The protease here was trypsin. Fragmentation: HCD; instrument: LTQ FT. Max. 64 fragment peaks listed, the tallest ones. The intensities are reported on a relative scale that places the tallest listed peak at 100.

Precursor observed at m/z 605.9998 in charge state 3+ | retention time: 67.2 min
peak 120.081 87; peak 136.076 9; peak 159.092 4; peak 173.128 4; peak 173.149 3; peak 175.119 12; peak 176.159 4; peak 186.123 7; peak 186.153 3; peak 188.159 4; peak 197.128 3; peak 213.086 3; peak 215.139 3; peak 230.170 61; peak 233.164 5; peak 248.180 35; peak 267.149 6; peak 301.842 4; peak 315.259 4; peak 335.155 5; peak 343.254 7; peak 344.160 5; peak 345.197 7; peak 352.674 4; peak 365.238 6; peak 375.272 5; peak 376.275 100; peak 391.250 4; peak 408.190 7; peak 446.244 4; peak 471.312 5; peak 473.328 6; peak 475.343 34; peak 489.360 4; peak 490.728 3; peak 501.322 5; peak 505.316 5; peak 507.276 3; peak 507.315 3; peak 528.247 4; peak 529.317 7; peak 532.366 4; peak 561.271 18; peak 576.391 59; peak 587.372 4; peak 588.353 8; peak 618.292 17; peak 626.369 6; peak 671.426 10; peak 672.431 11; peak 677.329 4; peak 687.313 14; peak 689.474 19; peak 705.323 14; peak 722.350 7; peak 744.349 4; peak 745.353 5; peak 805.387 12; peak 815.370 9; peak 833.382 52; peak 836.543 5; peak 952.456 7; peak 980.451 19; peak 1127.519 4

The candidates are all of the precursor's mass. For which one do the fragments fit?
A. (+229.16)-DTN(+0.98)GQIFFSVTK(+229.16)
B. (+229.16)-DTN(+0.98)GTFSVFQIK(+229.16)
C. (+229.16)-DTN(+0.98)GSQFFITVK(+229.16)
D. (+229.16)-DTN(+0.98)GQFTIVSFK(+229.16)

The peptide is (+229.16)-DTN(+0.98)GSQFFITVK(+229.16) (C).

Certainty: secure, 99%
Assigned peaks:
376.275 y1
475.343 y2
576.391 y3
689.474 y4
836.543 y5
345.197 b1
446.244 b2
561.271 b3
618.292 b4
705.323 b5
833.382 b6
980.451 b7
1127.519 b8
687.313 b5-18
815.370 b6-18
677.329 a5
805.387 a6
952.456 a7
197.128 internal-IT-18
215.139 internal-IT
120.081 imm(F)
230.170 intact tag